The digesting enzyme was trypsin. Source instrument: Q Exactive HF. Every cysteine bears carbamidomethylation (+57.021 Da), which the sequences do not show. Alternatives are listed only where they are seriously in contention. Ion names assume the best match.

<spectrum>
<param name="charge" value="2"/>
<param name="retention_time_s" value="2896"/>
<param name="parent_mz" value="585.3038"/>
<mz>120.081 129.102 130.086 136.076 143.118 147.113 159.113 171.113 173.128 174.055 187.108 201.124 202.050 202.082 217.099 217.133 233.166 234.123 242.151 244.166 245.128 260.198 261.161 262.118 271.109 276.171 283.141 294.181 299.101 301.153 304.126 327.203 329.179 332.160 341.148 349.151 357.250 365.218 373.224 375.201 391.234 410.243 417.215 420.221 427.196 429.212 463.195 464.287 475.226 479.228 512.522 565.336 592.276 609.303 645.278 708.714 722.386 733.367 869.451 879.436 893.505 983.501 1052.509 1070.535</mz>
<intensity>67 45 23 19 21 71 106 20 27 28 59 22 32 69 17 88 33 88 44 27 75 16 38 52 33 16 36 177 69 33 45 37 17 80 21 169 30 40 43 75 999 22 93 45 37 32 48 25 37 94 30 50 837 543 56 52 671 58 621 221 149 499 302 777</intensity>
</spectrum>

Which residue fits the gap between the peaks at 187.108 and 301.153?
A gap of 114.045 fits asparagine (N), residue mass 114.043.

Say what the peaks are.
391.23 y3, 592.28 y4-NH3, 1070.54 y8, 722.39 y5, 869.45 y6, 609.30 y4, 983.50 y7, 1052.51 y8-H2O, 294.18 y2, 349.15 internal-SNF, 159.11 a2, 479.23 internal-FLW[Dioxidation], 234.12 internal-NF-CO, 217.13 internal-PF-CO, 332.16 internal-LW[Dioxidation], 245.13 internal-PF, 375.20 internal-NFL, 147.11 y1, 202.08 internal-SN, 120.08 imm. F, 187.11 b2, 262.12 internal-NF, 463.20 internal-W[Dioxidation]PF, 129.10 y1-H2O, 373.22 y3-H2O, 261.16 internal-FL, 283.14 b3-H2O, 233.17 internal-FL-CO, 301.15 b3, 429.21 internal-LW[Dioxidation]P, 130.09 y1-NH3, 276.17 y2-H2O

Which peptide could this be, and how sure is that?
VSNFLW[Dioxidation]PFK
Match probability: 90%